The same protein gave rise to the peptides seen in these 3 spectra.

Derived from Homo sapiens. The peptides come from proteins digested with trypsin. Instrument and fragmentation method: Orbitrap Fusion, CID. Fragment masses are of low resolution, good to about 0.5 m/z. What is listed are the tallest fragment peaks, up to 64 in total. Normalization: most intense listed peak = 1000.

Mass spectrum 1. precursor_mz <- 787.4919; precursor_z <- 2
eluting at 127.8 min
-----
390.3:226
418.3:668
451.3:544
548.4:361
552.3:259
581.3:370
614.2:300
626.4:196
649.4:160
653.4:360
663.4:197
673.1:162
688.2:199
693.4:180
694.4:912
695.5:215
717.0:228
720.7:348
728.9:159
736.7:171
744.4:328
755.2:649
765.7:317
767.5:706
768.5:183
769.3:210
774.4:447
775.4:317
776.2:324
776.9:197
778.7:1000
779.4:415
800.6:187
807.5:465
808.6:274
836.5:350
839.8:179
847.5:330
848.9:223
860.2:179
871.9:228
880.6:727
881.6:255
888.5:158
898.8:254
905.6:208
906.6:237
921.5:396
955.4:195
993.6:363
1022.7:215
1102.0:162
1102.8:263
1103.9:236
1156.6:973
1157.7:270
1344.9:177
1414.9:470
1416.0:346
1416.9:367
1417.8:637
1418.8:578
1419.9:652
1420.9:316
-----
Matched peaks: 390.3 = a1; 418.3 = b1; 451.3 = y1; 552.3 = y2; 581.3 = b2; 653.4 = y3; 694.4 = b3; 695.5 = b3 M+1; 767.5 = y4; 768.5 = y4 M+1; 778.7 = p-H2O^2; 807.5 = b4; 808.6 = b4 M+1; 880.6 = y5; 881.6 = y5 M+1; 921.5 = b5; 993.6 = y6; 1022.7 = b6; 1156.6 = y7; 1157.7 = y7 M+1
Proposed peptide: [+304.2071]-LYLLNTTK[+304.2071] (confident)

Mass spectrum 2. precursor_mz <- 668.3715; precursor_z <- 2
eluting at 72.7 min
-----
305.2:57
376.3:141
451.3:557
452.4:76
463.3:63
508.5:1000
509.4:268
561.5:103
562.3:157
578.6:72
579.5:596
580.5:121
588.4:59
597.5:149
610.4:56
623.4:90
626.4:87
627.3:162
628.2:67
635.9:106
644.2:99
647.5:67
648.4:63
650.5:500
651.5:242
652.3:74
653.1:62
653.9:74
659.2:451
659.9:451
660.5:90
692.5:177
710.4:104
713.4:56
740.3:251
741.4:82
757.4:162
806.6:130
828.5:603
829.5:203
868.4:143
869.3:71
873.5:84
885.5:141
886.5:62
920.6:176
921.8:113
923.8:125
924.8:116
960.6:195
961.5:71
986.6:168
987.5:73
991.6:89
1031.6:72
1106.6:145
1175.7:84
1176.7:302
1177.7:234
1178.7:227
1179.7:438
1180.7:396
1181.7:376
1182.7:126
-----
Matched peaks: 376.3 = b1; 451.3 = y1; 452.4 = y1 M+1; 463.3 = b2; 508.5 = y2; 509.4 = y2 M+1; 623.4 = y3; 626.4 = b3; 659.9 = p-H2O^2; 692.5 = y4-H2O; 710.4 = y4; 713.4 = b4; 828.5 = b5; 829.5 = b5 M+1; 873.5 = y5; 885.5 = b6; 886.5 = b6 M+1; 960.6 = y6; 961.5 = y6 M+1
Proposed peptide: [+304.2071]-ASYSDGK[+304.2071] (confident)

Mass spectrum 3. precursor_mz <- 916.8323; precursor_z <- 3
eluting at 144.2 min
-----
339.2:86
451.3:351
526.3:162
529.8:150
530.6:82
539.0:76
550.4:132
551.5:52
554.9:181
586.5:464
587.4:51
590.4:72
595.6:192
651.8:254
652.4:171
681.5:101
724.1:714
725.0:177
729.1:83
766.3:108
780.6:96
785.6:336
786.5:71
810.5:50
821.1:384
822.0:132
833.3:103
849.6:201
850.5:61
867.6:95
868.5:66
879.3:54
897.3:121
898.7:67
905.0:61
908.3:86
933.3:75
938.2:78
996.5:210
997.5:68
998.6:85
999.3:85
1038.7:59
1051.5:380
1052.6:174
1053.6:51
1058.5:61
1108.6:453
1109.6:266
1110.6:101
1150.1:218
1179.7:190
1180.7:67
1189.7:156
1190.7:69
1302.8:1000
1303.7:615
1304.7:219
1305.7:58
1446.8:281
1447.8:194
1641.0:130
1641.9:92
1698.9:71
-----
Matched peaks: 451.3 = y1; 526.3 = y7^2; 539.0 = b6^2; 550.4 = y2; 551.5 = y2 M+1; 554.9 = y8^2; 590.4 = y9^2; 595.6 = b7^2; 681.5 = y3; 724.1 = y12^2; 729.1 = b10^2; 780.6 = y13^2; 785.6 = b11^2; 810.5 = y4; 821.1 = b12^2; 849.6 = b13^2; 867.6 = y5; 868.5 = y5 M+1; 1051.5 = y7; 1052.6 = y7 M+1; 1058.5 = b6-H2O; 1108.6 = y8; 1109.6 = y8 M+1; 1179.7 = y9; 1180.7 = y9 M+1; 1189.7 = b7; 1190.7 = b7 M+1; 1302.8 = b8; 1303.7 = b8 M+1; 1446.8 = y12; 1447.8 = y12 M+1; 1641.0 = b12; 1641.9 = b12 M+1
Proposed peptide: [+304.2071]-MYFTQTLLPGLAGPSGEMVK[+304.2071] (confident)

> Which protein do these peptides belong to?
DNA mismatch repair protein Mlh1 (MLH1, P40692).

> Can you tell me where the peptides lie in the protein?
ASYSDGK (128-134), MYFTQTLLPGLAGPSGEMVK (342-361), LYLLNTTK (547-554).

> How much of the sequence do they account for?
covered=35; length=756 residues; coverage=5%